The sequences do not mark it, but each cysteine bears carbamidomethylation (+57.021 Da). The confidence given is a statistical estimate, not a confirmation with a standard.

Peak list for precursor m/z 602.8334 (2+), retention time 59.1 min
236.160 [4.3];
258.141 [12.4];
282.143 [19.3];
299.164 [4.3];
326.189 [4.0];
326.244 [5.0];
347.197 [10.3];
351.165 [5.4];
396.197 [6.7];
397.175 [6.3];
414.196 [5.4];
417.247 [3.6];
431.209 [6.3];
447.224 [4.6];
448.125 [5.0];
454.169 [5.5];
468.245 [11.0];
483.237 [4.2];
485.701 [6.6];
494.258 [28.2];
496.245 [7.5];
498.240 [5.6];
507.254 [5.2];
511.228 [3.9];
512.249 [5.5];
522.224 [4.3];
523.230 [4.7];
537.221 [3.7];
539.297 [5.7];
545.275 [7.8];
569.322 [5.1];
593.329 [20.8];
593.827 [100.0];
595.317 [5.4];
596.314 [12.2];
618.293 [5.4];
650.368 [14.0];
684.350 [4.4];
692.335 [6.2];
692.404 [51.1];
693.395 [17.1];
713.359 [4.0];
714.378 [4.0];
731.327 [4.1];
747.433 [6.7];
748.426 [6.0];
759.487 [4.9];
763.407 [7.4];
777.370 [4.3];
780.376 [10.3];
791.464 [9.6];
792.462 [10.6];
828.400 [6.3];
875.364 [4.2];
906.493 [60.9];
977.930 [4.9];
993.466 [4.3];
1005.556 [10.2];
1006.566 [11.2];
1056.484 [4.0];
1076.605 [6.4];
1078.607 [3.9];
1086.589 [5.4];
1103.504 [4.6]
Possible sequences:
#1 QAVDVVVFAEK (almost certain)
Mods: none; Chemical formula: C55H89N13O17; Precursor mass error: +1.9 ppm; Intensity explained: 60%; Cleavages seen: 8 of 10; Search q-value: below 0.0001; Source protein: WGR domain protein (Fjoh_4733, A5FAP3); Protein positions: 922-932; Observed mass: 1203.652 Da
Fragment matches:
258.141: y2-H2O
282.143: b3-NH3
347.197: y3
397.175: b4-NH3
414.196: b4
417.247: int(VVFA)
447.224: int(VFAE)
494.258: y4
496.245: b5-NH3
593.329: y5
593.827: precursor-H2O^2+
595.317: b6-NH3
692.404: y6
693.395: b7-H2O
791.464: y7
906.493: y8
1005.556: y9
1006.566: y9 13C
1076.605: y10

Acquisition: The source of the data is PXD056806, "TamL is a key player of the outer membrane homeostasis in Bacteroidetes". Sample species: Flavobacterium johnsoniae. Experimental condition: medium: CYE medium. Peptides were produced with trypsin as the protease. Recorded on timsTOF Pro.